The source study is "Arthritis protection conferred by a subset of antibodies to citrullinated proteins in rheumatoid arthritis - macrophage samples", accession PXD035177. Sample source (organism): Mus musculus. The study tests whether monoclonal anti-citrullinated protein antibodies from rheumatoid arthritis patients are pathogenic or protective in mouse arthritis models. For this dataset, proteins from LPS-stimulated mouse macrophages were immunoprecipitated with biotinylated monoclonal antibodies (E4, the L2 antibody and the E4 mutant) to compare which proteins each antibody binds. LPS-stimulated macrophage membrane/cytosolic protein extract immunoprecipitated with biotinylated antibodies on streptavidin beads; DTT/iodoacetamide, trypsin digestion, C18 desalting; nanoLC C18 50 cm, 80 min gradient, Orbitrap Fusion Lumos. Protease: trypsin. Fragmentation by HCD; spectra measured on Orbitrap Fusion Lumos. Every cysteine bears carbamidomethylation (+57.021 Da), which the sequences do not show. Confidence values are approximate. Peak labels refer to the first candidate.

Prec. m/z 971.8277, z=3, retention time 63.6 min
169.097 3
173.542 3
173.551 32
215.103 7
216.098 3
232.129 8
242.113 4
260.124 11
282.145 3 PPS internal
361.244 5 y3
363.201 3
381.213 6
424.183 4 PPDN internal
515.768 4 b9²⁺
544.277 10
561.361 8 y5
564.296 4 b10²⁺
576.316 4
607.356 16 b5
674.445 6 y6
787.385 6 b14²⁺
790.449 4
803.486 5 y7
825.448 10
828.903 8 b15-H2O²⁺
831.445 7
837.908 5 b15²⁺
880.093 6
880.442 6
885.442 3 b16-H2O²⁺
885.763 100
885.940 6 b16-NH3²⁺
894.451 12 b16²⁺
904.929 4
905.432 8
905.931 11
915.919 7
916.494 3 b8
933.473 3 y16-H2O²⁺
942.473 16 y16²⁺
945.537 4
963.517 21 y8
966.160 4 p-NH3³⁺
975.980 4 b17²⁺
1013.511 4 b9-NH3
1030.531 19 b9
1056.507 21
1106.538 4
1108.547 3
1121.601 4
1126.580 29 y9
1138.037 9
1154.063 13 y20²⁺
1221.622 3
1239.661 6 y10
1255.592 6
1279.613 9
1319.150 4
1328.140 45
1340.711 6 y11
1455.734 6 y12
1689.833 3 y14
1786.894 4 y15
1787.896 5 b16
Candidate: VKLEHPPDNPPSFDTLYCEISITLK, 0.99
Mods: only the fixed ones
Molecular formula: C132H205N31O41S
Monoisotopic mass: 2912.4630 Da
Precursor mass error: -0.6 ppm
Share of listed intensity explained: 39%
Cleavages seen: 14 of 24
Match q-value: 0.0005
Organism: Mus musculus
Neutral mass: 2912.461 Da
Residues the ladder does not order: V1-H5, P6-D8, S12-F13, S21-I22, T23-K25